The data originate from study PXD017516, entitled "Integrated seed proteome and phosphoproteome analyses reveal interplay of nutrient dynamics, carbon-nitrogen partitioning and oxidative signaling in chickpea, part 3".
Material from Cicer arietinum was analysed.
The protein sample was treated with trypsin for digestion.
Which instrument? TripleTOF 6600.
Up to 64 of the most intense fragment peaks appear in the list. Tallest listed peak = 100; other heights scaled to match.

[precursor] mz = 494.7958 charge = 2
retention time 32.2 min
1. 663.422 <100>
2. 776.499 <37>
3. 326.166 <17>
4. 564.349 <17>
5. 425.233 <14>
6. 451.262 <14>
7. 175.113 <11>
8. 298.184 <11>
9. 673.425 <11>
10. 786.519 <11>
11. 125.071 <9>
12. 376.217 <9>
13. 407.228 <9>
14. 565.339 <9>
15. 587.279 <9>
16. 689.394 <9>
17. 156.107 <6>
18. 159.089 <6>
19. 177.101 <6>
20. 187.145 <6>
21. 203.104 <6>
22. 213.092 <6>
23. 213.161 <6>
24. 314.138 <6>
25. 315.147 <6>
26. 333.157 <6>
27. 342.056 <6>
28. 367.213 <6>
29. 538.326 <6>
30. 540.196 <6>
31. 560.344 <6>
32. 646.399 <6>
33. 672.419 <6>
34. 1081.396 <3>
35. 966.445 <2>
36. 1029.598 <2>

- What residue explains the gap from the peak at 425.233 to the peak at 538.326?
  Observed difference: 113.093. Matching residue: leucine or isoleucine (L/I). Residue mass: 113.084.

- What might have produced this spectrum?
  DPIVLYLR (prob. 98%)

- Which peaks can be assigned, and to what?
  int IV 213.16
b3+ 326.17
b4-H2O+ 407.23
b4+ 425.23
y3+ 451.26
b5+ 538.33
y4+ 564.35
y5-NH3+ 646.40
y5+ 663.42
y6+ 776.50

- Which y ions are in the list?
  y3, y4, y5 and y6.